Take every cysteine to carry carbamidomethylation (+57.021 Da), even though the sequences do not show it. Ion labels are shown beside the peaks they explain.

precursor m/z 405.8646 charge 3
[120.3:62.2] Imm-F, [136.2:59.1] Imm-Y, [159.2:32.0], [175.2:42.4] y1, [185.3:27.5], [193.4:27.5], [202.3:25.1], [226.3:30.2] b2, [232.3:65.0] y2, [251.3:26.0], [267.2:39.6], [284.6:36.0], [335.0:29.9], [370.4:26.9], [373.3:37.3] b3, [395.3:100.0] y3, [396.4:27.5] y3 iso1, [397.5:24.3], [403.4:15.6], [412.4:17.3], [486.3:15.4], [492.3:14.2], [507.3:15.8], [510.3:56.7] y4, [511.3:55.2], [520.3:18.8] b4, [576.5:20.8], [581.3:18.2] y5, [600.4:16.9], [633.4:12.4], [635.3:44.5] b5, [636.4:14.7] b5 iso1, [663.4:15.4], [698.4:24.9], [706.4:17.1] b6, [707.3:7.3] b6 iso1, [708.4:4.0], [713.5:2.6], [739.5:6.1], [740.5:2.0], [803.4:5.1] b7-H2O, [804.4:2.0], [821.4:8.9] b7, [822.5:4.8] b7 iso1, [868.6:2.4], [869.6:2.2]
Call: KPFFDADYGR (confidence 99%)
Mods: none | Formula: C57H78N14O16 | Calculated mass: 1214.5720 Da | Error: -0.0 ppm | Explained intensity: 53% | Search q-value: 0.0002 | Residues whose order the peaks leave open: K1-P2

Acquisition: The biological source of the sample is Arabidopsis thaliana. Conditions of this sample: material: seedlings; time: 10 days old. The peptides come from proteins digested with trypsin. The mass spectrometer was Orbitrap Fusion. Fragment tolerance: 0.5 m/z.